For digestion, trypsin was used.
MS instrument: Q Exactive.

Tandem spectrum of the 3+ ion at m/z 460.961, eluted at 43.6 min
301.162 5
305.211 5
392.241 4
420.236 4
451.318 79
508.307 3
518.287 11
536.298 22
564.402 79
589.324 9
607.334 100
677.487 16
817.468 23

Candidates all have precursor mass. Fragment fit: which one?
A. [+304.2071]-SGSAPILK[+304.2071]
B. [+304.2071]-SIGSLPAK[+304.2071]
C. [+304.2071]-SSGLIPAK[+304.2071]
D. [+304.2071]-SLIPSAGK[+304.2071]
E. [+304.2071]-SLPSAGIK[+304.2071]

Candidate A. Compare the matched b and y ions: 7 for A, 2 for B, 3 for C, 2 for D and 4 for E.

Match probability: 99%
Identified fragments: [(451.32, "y1 +K[+304.2071]"), (564.40, "y2 +L"), (677.49, "y3 +I"), (392.24, "b1 +[+304.2071]-S"), (536.30, "b3 +GS"), (607.33, "b4 +A"), (817.47, "b6 +PI"), (518.29, "b3-18"), (589.32, "b4-18"), (508.31, "a3"), (305.21, "tag ion")]